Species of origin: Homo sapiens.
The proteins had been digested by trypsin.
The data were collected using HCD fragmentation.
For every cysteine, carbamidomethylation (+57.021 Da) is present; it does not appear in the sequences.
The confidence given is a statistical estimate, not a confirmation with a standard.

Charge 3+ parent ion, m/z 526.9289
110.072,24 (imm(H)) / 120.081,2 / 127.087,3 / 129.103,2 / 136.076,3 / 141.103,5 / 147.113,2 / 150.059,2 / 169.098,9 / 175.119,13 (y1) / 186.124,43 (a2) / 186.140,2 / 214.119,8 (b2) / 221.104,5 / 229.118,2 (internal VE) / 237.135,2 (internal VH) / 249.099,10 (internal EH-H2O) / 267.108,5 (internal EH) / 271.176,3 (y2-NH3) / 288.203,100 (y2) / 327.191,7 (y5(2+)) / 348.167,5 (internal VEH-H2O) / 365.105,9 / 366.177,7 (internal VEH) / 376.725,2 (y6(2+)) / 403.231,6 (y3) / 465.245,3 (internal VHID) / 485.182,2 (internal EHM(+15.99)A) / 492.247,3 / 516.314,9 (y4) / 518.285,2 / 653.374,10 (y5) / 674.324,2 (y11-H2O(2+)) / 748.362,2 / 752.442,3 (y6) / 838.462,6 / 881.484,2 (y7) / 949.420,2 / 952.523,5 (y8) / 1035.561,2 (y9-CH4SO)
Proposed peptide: NVEHM(+15.99)AEVHIDIR
Match probability: 99%
Molecular formula: C66H107N21O22S; Calculated mass: 1577.7620 Da; Mass error: +1.8 ppm; Share of listed intensity explained: 82%; Protein: Checkpoint protein HUS1 (HUS1, O60921); Taxon: Homo sapiens; Neutral mass: 1577.765 Da; Residues the ladder does not order: N1-V2, E3-M5